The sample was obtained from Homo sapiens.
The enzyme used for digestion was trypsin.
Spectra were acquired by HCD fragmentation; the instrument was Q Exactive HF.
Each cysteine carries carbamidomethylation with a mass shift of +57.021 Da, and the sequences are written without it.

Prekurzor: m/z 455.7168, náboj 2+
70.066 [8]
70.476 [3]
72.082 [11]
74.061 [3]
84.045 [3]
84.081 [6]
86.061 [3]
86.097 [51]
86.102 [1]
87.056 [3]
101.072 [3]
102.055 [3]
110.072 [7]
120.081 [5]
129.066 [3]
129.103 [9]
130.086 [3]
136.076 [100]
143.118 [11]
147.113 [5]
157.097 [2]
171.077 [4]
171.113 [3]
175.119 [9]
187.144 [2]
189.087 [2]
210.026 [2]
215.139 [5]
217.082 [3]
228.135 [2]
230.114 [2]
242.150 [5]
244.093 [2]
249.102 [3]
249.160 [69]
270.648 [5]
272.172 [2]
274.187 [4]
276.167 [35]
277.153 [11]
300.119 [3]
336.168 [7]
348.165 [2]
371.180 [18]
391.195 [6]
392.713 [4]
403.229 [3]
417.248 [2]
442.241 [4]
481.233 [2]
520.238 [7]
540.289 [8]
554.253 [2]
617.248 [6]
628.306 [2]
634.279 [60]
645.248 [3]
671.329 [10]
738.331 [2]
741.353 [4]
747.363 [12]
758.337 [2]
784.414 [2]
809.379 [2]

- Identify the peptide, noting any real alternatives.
  YLNEDTR
Match confidence: strong, 95%

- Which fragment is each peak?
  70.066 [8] none
70.476 [3] none
72.082 [11] none
74.061 [3] immonium T
84.045 [3] immonium E-H2O
84.081 [6] none
86.061 [3] none
86.097 [51] immonium L/I
86.102 [1] none
87.056 [3] immonium N
101.072 [3] none
102.055 [3] immonium E
110.072 [7] none
120.081 [5] none
129.066 [3] none
129.103 [9] none
130.086 [3] none
136.076 [100] immonium Y
143.118 [11] none
147.113 [5] none
157.097 [2] none
171.077 [4] none
171.113 [3] none
175.119 [9] y1
187.144 [2] none
189.087 [2] internal-DT-CO
210.026 [2] none
215.139 [5] none
217.082 [3] internal-DT
228.135 [2] internal-LN
230.114 [2] none
242.150 [5] none
244.093 [2] internal-NE
249.102 [3] none
249.160 [69] a2
270.648 [5] none
272.172 [2] none
274.187 [4] none
276.167 [35] y2
277.153 [11] b2
300.119 [3] none
336.168 [7] none
348.165 [2] none
371.180 [18] none
391.195 [6] b3
392.713 [4] none
403.229 [3] none
417.248 [2] none
442.241 [4] none
481.233 [2] none
520.238 [7] b4
540.289 [8] none
554.253 [2] none
617.248 [6] none
628.306 [2] none
634.279 [60] y5
645.248 [3] none
671.329 [10] none
738.331 [2] none
741.353 [4] none
747.363 [12] y6
758.337 [2] none
784.414 [2] none
809.379 [2] none

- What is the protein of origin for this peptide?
  Fibrillin-1 (FBN1, P35555), residues 1638 to 1644.